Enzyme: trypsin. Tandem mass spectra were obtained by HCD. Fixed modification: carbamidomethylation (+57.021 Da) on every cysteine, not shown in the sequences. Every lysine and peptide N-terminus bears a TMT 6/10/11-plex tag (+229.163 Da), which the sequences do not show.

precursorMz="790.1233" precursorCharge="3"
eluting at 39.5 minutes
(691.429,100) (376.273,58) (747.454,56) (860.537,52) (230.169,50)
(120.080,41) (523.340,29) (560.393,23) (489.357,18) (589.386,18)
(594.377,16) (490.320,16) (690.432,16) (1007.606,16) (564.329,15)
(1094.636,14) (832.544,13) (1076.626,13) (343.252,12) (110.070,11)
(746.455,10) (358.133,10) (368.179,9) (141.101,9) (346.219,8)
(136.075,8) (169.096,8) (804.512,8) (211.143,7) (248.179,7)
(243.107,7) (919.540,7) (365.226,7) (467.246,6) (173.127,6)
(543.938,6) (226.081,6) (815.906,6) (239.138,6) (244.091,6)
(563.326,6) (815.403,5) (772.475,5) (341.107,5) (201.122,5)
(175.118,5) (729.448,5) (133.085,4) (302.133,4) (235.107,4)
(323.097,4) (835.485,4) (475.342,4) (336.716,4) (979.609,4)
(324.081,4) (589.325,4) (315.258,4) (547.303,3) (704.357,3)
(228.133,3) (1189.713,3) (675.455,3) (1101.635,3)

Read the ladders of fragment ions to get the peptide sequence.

Precursor (3+) at m/z 790.1233: neutral mass 2367.348 Da.

Starting from water plus a proton (19.018), the y series reads from the C-terminus:
y1 376.273: +357.255 = K(+229.16)
y2 523.340: +147.067 = F
y3 594.377: +71.037 = A
y4 691.429: +97.052 = P
y5 804.512: +113.083 = L/I
y6 919.540: +115.028 = D
From the final y ion to the full peptide (MH+): 1448.82 = an unresolved gap

b series read N-terminus first; origin at a proton (1.007):
b1 343.252: +342.245 = L/I with the terminal +229.16
b2 490.320: +147.068 = F
b3 589.386: +99.066 = V
b4 690.432: +101.046 = T
b5 747.454: +57.022 = G
b6 860.537: +113.083 = L/I
b7 1007.606: +147.069 = F
b8 1094.636: +87.030 = S

From b 1094.636, y 919.540 and the neutral mass: 355.19 = an unresolved gap

The steps fix LFVTGLFS(355.19 Da)DLPAFK, where a mass stands for residues that they leave open. L = Leu or Ile.

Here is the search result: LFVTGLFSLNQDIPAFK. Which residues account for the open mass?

355.19: LNQ, 355.186 by calculation
The whole peptide comes to 2367.361 Da, against 2367.348 measured.

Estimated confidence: 99%
Fragment ions:
- 376.273: y(1)+
- 523.340: y(2)+
- 594.377: y(3)+
- 691.429: y(4)+
- 346.219: y(4)++
- 804.512: y(5)+
- 919.540: y(6)+
- 343.252: b(1)+
- 490.320: b(2)+
- 589.386: b(3)+
- 690.432: b(4)+
- 747.454: b(5)+
- 860.537: b(6)+
- 1007.606: b(7)+
- 1094.636: b(8)+
- 729.448: b(5)-H2O+
- 1076.626: b(8)-H2O+
- 1189.713: b(9)-H2O+
- 315.258: a(1)+
- 832.544: a(6)+
- 979.609: a(7)+
- 141.101: internal-PA-CO
- 169.096: internal-PA
- 173.127: internal-VT-CO
- 201.122: internal-VT
- 211.143: internal-IP
- 228.133: internal-LN
- 235.107: internal-FS
- 243.107: internal-NQ
- 244.091: internal-QD
- 358.133: internal-NQD
- 120.080: imm(F)
- 230.169: intact tag